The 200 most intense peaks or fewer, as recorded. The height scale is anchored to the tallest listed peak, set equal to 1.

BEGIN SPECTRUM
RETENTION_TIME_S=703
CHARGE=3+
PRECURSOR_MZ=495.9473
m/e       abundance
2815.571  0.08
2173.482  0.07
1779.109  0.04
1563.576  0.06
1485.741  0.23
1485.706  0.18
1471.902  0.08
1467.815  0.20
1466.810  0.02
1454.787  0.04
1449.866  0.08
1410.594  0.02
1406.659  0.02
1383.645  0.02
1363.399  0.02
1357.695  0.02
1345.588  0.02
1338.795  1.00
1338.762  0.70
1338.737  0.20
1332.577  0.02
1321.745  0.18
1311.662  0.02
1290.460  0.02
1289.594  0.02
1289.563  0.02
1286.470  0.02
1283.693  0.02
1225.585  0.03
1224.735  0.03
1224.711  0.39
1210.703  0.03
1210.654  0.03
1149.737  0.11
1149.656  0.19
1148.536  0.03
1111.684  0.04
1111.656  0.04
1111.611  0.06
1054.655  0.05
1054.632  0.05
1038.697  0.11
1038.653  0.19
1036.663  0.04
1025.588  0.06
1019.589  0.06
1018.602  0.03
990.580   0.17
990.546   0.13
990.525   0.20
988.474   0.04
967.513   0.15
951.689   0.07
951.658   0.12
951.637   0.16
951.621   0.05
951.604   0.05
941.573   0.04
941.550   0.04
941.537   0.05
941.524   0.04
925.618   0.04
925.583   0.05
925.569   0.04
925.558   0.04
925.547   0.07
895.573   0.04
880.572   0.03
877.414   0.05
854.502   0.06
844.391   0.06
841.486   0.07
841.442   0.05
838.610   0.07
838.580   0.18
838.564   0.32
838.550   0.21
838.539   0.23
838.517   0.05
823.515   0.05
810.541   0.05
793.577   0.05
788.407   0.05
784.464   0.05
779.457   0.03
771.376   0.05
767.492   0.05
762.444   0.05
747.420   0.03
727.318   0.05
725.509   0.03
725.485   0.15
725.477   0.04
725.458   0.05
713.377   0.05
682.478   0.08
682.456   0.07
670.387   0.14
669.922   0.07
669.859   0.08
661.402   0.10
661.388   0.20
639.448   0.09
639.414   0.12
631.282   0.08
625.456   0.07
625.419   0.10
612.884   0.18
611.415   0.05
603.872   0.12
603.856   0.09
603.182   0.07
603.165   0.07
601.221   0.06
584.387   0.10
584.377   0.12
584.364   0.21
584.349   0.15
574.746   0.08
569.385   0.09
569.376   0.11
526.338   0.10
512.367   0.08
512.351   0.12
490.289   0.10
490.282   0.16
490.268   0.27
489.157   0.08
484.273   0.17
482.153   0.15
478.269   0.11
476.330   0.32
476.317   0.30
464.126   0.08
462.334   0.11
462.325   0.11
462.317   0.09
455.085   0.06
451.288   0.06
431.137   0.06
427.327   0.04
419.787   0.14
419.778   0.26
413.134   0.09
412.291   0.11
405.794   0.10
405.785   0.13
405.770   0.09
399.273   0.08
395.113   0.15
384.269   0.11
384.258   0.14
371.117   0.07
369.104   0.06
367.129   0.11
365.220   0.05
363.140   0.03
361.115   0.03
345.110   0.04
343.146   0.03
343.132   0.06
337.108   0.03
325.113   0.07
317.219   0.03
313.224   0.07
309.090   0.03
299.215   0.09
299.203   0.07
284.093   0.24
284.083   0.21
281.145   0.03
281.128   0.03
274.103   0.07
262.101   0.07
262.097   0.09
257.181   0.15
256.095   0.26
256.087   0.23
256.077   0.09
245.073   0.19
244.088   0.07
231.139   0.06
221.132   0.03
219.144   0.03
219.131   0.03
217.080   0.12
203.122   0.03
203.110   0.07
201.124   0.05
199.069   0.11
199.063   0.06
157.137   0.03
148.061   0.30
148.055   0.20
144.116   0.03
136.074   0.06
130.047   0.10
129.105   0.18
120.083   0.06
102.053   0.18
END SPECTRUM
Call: KAIAKGVGIISEGNE, 99%
Chemical formula: C64H112N18O22
Intensity explained: 28%
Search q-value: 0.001
Observed mass: 1484.820 Da
Explained peaks:
m/z 148.061: y1
m/z 262.097: y2
m/z 1357.695: y14
m/z 313.224: b3
m/z 384.258: b4
m/z 512.351: b5
m/z 569.376: b6
m/z 725.485: b8
m/z 838.550: b9
m/z 419.778: b9 2+
m/z 951.637: b10
m/z 476.317: b10 2+
m/z 1038.653: b11
m/z 584.364: b12 2+
m/z 1224.711: b13
m/z 612.884: b13 2+
m/z 1338.762: b14
m/z 130.047: y1-H2O
m/z 244.088: y2-H2O
m/z 245.073: y2-NH3
m/z 431.137: y4-NH3
m/z 631.282: y6-NH3
m/z 670.387: y14-H2O 2+
m/z 1149.737: b12-H2O
m/z 603.856: b13-H2O 2+
m/z 1321.745: b14-NH3
m/z 661.388: b14-NH3 2+
m/z 490.268: prec-NH3 3+
m/z 256.095: int SEG-H2O
m/z 274.103: int SEG
m/z 102.053: imm E

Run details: Taxon: Homo sapiens. Protease digestion: not performed. Acquisition instrument: TripleTOF 5600.